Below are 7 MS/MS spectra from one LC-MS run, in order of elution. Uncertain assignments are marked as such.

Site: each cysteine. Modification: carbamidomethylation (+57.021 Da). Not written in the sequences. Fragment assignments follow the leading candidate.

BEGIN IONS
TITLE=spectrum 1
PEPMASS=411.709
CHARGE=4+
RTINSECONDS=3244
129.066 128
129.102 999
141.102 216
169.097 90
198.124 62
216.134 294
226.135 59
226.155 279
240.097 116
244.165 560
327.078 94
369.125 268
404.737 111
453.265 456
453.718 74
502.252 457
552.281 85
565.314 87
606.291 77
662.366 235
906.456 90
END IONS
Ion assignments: 244.165 -> y2 | 906.456 -> y7 | 453.718 -> y7^2 | 502.252 -> y8^2 | 129.102 -> y1-H2O | 226.155 -> y2-H2O | 404.737 -> y7-H3PO4^2 | 453.265 -> y8-H3PO4^2 | 240.097 -> b2-H2O | 552.281 -> b5-H2O | 141.102 -> PA-CO internal | 169.097 -> PA internal | 198.124 -> SK-H2O internal | 216.134 -> SK internal
Peptide: EQSKPAPPKQQT(+79.97)PK
Estimated confidence: 60%
Neutral mass: 1642.807 Da

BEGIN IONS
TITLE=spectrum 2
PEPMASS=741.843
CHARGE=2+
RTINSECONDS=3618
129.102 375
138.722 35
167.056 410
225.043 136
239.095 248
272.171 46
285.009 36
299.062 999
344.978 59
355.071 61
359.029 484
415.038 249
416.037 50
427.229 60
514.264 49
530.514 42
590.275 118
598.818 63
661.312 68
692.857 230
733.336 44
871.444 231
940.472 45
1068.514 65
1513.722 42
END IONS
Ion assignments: 272.171 -> y2 | 590.275 -> y5 | 661.312 -> y6 | 871.444 -> y8 | 940.472 -> y9-H3PO4 | 1068.514 -> y10-H3PO4 | 598.818 -> y11-H3PO4^2 | 427.229 -> b4-H2O | 514.264 -> b5-H3PO4 | 692.857 -> parent-H3PO4^2 | 733.336 -> parent-NH3^2
Peptide: TSKQS(+79.97)PLATGCPR
Estimated confidence: 98%
Mods: phosphorylation on S5; Neutral mass: 1481.671 Da

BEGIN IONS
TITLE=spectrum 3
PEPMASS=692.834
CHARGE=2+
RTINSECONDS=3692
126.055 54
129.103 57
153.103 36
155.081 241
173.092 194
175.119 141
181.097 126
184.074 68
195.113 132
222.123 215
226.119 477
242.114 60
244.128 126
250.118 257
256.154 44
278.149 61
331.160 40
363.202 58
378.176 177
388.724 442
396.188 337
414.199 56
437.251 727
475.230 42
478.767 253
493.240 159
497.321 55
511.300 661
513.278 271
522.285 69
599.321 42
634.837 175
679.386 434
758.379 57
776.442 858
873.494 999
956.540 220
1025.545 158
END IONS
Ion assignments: 175.119 -> y1 | 511.300 -> y5 | 679.386 -> y7 | 776.442 -> y8 | 388.724 -> y8^2 | 873.494 -> y9 | 437.251 -> y9^2 | 173.092 -> b2 | 244.128 -> b3 | 331.160 -> b4 | 478.767 -> y10-H3PO4^2 | 522.285 -> y11-H3PO4^2 | 155.081 -> b2-H2O | 226.119 -> b3-H2O | 414.199 -> b5-H3PO4 | 195.113 -> PP internal | 363.202 -> PPPA internal
Peptide: ATAST(+79.97)PPPAPPAAR
Estimated confidence: 99%
Mods: phosphorylation on T5; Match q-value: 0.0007; Neutral mass: 1383.653 Da

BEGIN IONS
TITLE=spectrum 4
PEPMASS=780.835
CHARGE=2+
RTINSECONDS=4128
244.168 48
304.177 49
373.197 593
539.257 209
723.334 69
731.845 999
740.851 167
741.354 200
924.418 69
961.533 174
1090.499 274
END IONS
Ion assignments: 539.257 -> y4 | 1090.499 -> y10 | 304.177 -> b2 | 373.197 -> b3-H3PO4 | 924.418 -> b9-H3PO4 | 731.845 -> parent-H3PO4^2
Peptide: RFS(+79.97)PGANPDYSNR
Estimated confidence: 90%
Mods: phosphorylation on S3; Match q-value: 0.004; Neutral mass: 1559.655 Da

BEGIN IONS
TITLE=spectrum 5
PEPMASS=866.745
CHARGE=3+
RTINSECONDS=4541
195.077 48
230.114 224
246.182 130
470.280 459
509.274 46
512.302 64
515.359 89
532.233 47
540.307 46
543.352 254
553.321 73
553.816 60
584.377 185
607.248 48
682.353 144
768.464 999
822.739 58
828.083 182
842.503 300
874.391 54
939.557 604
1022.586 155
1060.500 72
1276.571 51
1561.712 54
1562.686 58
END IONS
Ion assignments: 246.182 -> y2 | 543.352 -> y5 | 842.503 -> y8 | 939.557 -> y9 | 470.280 -> y9^2 | 230.114 -> b2 | 874.391 -> b8 | 1060.500 -> b10 | 1276.571 -> b12 | 1022.586 -> y10-H3PO4 | 1561.712 -> b15-H3PO4
Peptide: TQQSDKDASVSETTT(+79.97)PPTTPVTVK
Estimated confidence: 65%
Other contenders: TQQSDKDASVSET(+79.97)TTPPTTPVTVK [15%]; TQQSDKDASVSETT(+79.97)TPPTTPVTVK [5%]
The fragments leave the site open.
Neutral mass: 2597.213 Da

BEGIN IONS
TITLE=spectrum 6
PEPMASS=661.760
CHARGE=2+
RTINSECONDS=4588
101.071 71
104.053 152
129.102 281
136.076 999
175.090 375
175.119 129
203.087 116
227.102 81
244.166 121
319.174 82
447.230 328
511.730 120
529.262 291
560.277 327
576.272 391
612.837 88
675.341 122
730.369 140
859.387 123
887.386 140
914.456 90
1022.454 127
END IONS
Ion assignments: 175.119 -> y1 | 319.174 -> y3 | 447.230 -> y5 | 576.272 -> y6 | 675.341 -> y7 | 203.087 -> b2 | 859.387 -> y9-H3PO4 | 1022.454 -> y10-H3PO4 | 511.730 -> y10-H3PO4^2 | 175.090 -> a2 | 104.053 -> imm. M | 136.076 -> imm. Y
Peptide: MAYS(+79.97)DVEGASGR
Estimated confidence: 99%
Mods: phosphorylation on S4; Neutral mass: 1321.505 Da

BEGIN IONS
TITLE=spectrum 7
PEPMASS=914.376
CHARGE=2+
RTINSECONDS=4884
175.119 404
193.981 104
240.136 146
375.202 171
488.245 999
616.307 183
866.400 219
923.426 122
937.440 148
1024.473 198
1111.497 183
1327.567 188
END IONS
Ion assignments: 175.119 -> y1 | 488.245 -> y4 | 616.307 -> y5 | 866.400 -> y7 | 937.440 -> y8 | 1024.473 -> y9 | 1111.497 -> y10 | 1327.567 -> y12 | 240.136 -> b3-H3PO4
Peptide: GLS(+79.97)YDTSSASYQPTDR
Estimated confidence: 90%
Mods: phosphorylation on S3; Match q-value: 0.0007; Neutral mass: 1826.737 Da

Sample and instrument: Sample source (organism): Caenorhabditis elegans. Experimental condition: material: whole animals, neuronal proteins labelled by TurboID; genotype: pkc-1(nj3) loss of function; pan-neuronal TurboID; time: young adult; extract: streptavidin-enriched proteins, phosphopeptides. Peptides were generated by digestion with trypsin. The peptide ions were fragmented by HCD; the mass spectrometer was Q Exactive HF.